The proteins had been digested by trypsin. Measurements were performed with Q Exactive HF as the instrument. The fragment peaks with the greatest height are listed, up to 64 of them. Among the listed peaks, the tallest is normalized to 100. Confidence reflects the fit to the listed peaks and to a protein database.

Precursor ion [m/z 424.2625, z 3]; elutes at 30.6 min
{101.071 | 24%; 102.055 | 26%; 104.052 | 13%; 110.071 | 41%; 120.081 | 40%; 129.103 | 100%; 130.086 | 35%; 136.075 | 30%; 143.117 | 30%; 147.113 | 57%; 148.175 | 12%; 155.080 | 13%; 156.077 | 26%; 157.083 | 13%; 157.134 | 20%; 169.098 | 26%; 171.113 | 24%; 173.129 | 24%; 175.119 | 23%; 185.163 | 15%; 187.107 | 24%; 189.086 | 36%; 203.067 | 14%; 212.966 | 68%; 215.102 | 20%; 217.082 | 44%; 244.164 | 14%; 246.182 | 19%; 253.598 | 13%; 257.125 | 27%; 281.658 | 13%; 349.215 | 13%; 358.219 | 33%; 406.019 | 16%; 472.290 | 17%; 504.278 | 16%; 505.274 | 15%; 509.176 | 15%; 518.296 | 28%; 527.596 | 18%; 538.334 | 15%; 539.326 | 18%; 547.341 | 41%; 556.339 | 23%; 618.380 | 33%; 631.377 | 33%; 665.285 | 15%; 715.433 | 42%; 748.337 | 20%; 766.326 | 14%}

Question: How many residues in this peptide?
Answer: A total of 12 residues.

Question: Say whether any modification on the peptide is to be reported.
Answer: No, none to report.

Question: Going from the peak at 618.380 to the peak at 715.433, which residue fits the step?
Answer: Gap 97.053: proline (P), residue mass 97.053.

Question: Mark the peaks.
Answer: 147.11: y1 | 246.18: y2 | 173.13: y3²⁺ | 547.34: y5 | 618.38: y6 | 715.43: y7 | 358.22: y7²⁺ | 556.34: b5 | 129.10: y1-H2O | 130.09: y1-NH3 | 349.22: y7-H2O²⁺ | 538.33: b5-H2O | 539.33: b5-NH3 | 101.07: immonium Q

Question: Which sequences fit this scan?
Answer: KVLQSPATTVVK
ID confidence: 99%

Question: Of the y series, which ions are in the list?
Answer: y1, y2, y3, y5, y6 and y7.

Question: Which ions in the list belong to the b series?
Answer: b5.

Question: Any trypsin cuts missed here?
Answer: The peptide has 1, after K1.

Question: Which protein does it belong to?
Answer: Polyribonucleotide nucleotidyltransferase 1, mitochondrial (PNPT1, A0AAA9T7E7), residues 737 to 748.